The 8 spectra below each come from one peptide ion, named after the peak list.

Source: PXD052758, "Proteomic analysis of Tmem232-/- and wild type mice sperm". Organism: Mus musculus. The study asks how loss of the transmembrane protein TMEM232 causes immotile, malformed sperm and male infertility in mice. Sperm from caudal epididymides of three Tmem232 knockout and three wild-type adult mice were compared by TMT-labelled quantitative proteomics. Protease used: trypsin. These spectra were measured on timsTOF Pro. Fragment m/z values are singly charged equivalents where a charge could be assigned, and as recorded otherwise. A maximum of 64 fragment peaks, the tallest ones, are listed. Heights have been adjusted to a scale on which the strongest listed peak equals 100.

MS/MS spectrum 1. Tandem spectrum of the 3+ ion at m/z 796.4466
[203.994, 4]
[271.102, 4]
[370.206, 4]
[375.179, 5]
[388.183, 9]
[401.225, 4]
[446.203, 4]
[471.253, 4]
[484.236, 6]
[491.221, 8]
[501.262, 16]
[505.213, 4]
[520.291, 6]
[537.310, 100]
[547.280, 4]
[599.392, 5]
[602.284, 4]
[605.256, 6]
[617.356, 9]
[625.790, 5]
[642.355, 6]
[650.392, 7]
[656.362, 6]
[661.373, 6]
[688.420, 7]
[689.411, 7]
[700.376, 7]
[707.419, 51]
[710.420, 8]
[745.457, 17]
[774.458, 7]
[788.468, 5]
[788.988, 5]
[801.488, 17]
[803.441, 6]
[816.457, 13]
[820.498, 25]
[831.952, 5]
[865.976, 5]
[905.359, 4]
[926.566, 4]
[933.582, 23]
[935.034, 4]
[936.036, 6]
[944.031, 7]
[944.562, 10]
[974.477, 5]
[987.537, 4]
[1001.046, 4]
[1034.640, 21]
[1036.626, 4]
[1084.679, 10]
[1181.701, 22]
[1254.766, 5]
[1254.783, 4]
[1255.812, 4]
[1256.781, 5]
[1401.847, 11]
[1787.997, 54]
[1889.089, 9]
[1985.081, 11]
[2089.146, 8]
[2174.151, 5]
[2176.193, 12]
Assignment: IVSSNVGVDDFGLGILLASKQVR (very likely, 90%)
Calculated mass: 2386.3220 Da | Intensity explained: 25% | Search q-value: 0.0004 | Stretches of unproven order: I1-S4, G7-V8, G14-L16, A18-R23
Labelled peaks: y17 at 1787.997, y7 at 801.488, b5 at 501.262, y15²⁺ at 816.457, y13 at 1401.847, y10 at 1084.679, int VSSN at 388.183, y18²⁺ at 944.031, y6 at 688.420, b5-NH3 at 484.236, y11²⁺ at 599.392, int NVGV at 370.206, y18-H2O²⁺ at 935.034, y12 at 1254.783, y19²⁺ at 1001.046

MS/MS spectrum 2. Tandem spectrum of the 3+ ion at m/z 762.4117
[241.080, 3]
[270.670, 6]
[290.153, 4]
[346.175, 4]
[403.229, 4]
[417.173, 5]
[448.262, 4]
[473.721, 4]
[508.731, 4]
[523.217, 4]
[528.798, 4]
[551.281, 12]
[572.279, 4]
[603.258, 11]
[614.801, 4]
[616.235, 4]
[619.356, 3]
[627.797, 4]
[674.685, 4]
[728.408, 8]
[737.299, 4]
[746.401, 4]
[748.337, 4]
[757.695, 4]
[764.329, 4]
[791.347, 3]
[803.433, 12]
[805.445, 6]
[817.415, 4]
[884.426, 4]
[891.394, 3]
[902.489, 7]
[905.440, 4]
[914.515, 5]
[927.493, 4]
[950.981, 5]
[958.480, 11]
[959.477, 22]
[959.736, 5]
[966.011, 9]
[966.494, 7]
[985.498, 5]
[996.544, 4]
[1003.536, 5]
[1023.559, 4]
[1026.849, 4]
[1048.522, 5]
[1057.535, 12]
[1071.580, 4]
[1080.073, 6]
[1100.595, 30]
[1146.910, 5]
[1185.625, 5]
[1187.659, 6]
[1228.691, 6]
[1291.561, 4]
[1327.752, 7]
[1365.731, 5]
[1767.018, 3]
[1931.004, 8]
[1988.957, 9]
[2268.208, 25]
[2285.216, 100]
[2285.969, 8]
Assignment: KLNPGWFDVKPTVGEITIDR (very likely, 90%)
Calculated mass: 2284.2216 Da | Intensity explained: 45% | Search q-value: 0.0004 | Organism: Mus musculus | Stretches of unproven order: K1-D8, E15-T17, I18-R20
Labelled peaks: precursor at 2285.216, y10 at 1100.595, y7 at 803.433, b9 at 1057.535, b8 at 958.480, int PGWFD at 603.258, y6-H2O at 728.408, y8 at 902.489, y12 at 1327.752, y11 at 1228.691, b10 at 1185.625, y9 at 1003.536, b12-H2O at 1365.731, y6 at 746.401, y3 at 403.229

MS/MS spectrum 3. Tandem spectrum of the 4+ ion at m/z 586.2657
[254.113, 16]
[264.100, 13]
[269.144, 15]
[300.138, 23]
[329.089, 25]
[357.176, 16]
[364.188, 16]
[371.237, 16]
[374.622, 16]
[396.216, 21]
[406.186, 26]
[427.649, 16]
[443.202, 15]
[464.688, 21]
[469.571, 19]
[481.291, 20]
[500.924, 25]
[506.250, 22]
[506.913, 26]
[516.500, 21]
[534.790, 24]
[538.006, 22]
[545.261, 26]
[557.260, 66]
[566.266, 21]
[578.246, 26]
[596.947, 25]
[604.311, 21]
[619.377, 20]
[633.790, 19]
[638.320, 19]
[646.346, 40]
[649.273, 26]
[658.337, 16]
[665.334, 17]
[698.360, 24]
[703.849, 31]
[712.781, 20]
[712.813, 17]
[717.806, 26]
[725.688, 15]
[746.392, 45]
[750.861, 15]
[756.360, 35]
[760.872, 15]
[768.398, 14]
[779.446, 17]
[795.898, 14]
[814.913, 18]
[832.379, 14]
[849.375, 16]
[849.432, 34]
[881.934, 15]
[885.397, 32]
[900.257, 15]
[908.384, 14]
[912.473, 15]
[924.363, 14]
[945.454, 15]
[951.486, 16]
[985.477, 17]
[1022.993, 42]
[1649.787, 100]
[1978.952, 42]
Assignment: ESM[Oxidation]DTIDQATHLVEQAHNMR (very likely, 90%)
Calculated mass: 2341.0427 Da | Intensity explained: 26% | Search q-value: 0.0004 | Organism: Mus musculus | Stretches of unproven order: E1-M3, D4-T5, D7-Q8, A9-V13, Q15-A16, H17-R20
Labelled peaks: y14 at 1649.787, y4 at 557.260, y17 at 1978.952, y6 at 756.360, y7 at 885.397, y12²⁺ at 703.849, y12³⁺ at 469.571, b15-NH3²⁺ at 849.375, int IDQ at 357.176, y15²⁺ at 881.934, y7²⁺ at 443.202

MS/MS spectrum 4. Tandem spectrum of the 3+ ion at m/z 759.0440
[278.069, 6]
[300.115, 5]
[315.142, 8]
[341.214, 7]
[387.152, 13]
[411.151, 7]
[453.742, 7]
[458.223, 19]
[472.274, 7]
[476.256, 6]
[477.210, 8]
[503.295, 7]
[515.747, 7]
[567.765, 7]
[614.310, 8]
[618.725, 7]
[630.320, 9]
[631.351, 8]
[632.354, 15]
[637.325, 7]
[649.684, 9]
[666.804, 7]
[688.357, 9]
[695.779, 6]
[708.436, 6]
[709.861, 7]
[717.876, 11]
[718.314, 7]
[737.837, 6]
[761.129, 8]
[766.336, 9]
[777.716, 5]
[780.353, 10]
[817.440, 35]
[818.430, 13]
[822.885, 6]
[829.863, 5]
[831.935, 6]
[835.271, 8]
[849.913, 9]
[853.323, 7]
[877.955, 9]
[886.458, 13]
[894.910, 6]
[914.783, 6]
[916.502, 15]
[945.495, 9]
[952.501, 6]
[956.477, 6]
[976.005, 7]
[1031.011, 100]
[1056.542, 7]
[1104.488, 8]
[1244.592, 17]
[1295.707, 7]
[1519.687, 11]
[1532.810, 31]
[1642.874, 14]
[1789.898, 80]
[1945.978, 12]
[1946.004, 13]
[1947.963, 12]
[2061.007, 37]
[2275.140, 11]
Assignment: DVDGVEEVHELHVWQLAGSR (very likely, 90%)
Calculated mass: 2274.1029 Da | Intensity explained: 42% | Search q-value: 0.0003 | Organism: Mus musculus | Stretches of unproven order: D1-V2, E6-H9, E10-H12, L16-R20
Labelled peaks: y18²⁺ at 1031.011, y15 at 1789.898, y18 at 2061.007, y7 at 817.440, y8 at 916.502, b4 at 387.152, y15-H2O²⁺ at 886.458, y17 at 1945.978, y6 at 631.351, y5 at 503.295, y11 at 1295.707, b14²⁺ at 822.885

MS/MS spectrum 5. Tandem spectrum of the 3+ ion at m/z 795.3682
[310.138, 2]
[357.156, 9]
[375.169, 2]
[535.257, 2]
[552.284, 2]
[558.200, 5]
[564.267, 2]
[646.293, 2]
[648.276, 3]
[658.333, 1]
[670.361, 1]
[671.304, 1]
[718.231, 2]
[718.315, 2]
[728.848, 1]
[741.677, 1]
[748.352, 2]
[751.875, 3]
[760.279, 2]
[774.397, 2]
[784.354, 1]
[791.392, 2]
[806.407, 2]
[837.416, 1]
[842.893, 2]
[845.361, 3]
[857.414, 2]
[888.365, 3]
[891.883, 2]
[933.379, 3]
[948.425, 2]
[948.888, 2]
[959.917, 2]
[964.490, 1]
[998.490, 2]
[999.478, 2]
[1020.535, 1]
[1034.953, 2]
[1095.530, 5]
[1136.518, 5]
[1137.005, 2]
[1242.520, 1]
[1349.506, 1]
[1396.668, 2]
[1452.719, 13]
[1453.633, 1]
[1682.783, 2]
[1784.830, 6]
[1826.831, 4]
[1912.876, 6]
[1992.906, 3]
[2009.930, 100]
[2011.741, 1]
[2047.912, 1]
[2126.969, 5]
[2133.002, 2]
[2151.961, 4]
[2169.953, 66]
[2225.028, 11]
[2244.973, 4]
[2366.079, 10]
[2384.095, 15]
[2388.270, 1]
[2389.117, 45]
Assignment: LTC[Carbamidomethyl]PETDDPVRGADGTFYQNK (very likely, 90%)
Calculated mass: 2383.0750 Da | Intensity explained: 57% | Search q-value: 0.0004 | Organism: Mus musculus | Stretches of unproven order: L1-T2, E5-T6, P9-G12, A13-D14, G15-F17, Y18-K21
Labelled peaks: y18 at 2009.930, y19 at 2169.953, precursor at 2384.095, y13 at 1452.719, b3-H2O at 357.156, y17 at 1912.876, y19-H2O at 2151.961, y18-NH3 at 1992.906, y17-NH3²⁺ at 948.425, b3 at 375.169, y7 at 857.414, y15 at 1682.783, y4 at 552.284, y4-NH3 at 535.257, b12²⁺ at 671.304

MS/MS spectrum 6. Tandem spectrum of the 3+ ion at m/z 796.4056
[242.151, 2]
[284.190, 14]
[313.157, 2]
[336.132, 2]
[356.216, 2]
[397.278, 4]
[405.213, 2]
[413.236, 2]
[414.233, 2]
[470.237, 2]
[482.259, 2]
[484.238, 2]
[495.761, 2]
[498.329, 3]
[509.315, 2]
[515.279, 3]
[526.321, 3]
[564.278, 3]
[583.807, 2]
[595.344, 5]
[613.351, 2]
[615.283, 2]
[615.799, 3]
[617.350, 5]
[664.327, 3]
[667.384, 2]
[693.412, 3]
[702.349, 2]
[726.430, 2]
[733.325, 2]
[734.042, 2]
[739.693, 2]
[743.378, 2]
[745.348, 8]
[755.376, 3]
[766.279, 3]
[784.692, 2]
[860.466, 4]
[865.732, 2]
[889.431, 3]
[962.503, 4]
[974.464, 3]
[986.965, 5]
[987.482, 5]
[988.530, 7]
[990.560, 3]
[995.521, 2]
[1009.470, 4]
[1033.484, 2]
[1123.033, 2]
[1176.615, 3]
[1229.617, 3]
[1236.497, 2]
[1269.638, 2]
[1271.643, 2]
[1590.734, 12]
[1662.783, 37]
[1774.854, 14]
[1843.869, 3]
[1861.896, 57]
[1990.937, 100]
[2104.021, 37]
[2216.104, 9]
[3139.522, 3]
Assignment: GLLIESLATMETDNRPELQEK (very likely, 90%)
Calculated mass: 2386.2050 Da | Intensity explained: 60% | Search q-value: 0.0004 | Organism: Mus musculus | Stretches of unproven order: G1-L3, M10-E11, T12-K21
Labelled peaks: y17 at 1990.937, y16 at 1861.896, y18 at 2104.021, y15 at 1774.854, y13 at 1590.734, y12²⁺ at 745.348, y17-H2O²⁺ at 986.965, b6-H2O at 595.344, b4 at 397.278, y16-H2O at 1843.869, b5 at 526.321, y10 at 1229.617, a5 at 498.329, y8-H2O at 995.521, b6 at 613.351, int LIE at 356.216, b7 at 726.430, int LQ at 242.151

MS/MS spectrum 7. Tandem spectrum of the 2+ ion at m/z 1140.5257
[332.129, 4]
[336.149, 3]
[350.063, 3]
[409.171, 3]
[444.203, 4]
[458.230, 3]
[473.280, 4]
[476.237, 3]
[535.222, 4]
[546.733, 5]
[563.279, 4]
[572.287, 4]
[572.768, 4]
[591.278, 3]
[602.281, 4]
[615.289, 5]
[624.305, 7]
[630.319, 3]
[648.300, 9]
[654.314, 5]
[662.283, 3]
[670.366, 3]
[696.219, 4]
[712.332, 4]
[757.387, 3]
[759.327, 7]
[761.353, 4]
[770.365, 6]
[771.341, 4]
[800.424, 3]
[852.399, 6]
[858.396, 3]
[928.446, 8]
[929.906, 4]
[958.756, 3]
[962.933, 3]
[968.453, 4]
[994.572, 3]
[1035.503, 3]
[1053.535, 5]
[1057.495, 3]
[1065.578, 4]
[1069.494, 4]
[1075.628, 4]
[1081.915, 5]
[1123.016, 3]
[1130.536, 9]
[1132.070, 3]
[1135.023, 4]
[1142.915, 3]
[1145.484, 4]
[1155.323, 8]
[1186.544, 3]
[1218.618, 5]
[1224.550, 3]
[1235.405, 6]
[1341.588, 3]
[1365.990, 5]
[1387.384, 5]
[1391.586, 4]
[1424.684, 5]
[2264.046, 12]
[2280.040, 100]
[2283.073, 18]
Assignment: GGESIFGQLYGDQASFFEAEK (very likely, 90%)
Calculated mass: 2279.0382 Da | Intensity explained: 40% | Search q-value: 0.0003 | Organism: Mus musculus | Stretches of unproven order: G1-I5, Q8-L9, Y10-D12, A14-S15, E18-K21
Labelled peaks: precursor at 2280.040, b7 at 648.300, y8 at 928.446, b8-NH3 at 759.327, y6 at 770.365, a6 at 563.279, y12 at 1391.586, b5 at 444.203, y4 at 476.237, y4-H2O at 458.230, b12 at 1224.550, b6 at 591.278

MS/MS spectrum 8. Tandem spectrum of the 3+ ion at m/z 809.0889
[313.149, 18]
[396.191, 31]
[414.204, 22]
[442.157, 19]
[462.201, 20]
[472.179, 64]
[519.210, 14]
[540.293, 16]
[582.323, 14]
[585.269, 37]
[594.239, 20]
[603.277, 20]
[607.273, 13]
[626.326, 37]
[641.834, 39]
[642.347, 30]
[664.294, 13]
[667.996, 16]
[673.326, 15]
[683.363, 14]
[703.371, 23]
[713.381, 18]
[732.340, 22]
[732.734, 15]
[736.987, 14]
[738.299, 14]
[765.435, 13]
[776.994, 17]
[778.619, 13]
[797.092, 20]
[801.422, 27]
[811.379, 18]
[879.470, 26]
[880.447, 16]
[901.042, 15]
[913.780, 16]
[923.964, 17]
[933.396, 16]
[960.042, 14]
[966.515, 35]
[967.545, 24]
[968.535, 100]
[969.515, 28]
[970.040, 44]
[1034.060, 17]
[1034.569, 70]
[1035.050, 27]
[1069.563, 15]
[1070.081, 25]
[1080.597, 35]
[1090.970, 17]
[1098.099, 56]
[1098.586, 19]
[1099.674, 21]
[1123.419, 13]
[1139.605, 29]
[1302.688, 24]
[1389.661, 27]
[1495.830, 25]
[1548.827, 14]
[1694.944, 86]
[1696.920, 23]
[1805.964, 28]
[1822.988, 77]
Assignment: ETGAMLQSLLVSGHSIPDELVTK (very likely, 90%)
Calculated mass: 2424.2570 Da | Intensity explained: 36% | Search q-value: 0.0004 | Organism: Mus musculus | Stretches of unproven order: E1-T2, S8-V11, S12-I16, P17-K23
Labelled peaks: y18²⁺ at 968.535, y16 at 1694.944, y17 at 1822.988, b5-H2O at 472.179, y21²⁺ at 1098.099, y12²⁺ at 641.834, b6-H2O at 585.269, y22-H2O²⁺ at 1139.605, y17-NH3 at 1805.964, y7 at 801.422, b6 at 603.277, y19²⁺ at 1034.060, y20²⁺ at 1069.563, y18-NH3²⁺ at 960.042